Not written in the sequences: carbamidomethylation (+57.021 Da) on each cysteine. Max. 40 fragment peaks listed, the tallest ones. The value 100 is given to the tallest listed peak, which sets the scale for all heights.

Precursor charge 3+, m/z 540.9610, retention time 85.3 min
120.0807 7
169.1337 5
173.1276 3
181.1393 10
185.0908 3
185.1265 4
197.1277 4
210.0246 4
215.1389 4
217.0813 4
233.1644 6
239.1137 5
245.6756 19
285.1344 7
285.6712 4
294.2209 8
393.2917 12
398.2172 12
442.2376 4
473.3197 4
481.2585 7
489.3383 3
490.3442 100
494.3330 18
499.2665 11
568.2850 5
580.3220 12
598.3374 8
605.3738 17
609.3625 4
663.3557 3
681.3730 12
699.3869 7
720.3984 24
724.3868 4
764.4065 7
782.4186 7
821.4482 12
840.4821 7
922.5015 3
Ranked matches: {"IFHTVTTTDDPVIR[Label:13C(6)]": "99%"}
Molecular formula: C66[13C]6H115N19O23 | Calculated monoisotopic mass: 1619.8615 Da | Share of listed intensity explained: 82% | Bond coverage: 11 of 13 | Protein match: Eukaryotic translation initiation factor 3 subunit D (EIF3D, O15371) | Residues: 223-236 | Taxon: Homo sapiens | Observed mass: 1619.861 Da | Residues whose order the peaks leave open: I1-H3
Identified fragments: {"y1 +R[Label:13C(6)]": 181.1393, "y2 +I": 294.2209, "y3 +V": 393.2917, "y4 +P": 490.3442, "y4++": 245.6756, "y5 +D": 605.3738, "y6 +D": 720.3984, "y7 +T": 821.4482, "y8 +T": 922.5015, "b3 +IFH": 398.2172, "b4 +T": 499.2665, "b5 +V": 598.3374, "b6 +T": 699.3869, "y4-NH3": 473.3197, "b4-H2O": 481.2585, "b5-H2O": 580.3220, "b6-H2O": 681.3730, "b7-H2O": 782.4186, "b8-H2O++": 442.2376, "a2": 233.1644, "PV-CO internal": 169.1337, "PV internal": 197.1277, "TD internal": 217.0813, "HT internal": 239.1137, "FH internal": 285.1344, "immonium F": 120.0807}

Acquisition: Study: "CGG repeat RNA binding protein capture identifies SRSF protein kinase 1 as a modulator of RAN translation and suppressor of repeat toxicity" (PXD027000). Organism of origin: Homo sapiens. Conditions of this sample: strain: HEK293T; material: cells; extract: FLAG pull-down of PP7-tagged RNA. The protein sample was treated with trypsin for digestion. Spectra were acquired by HCD fragmentation; the instrument was Orbitrap Fusion.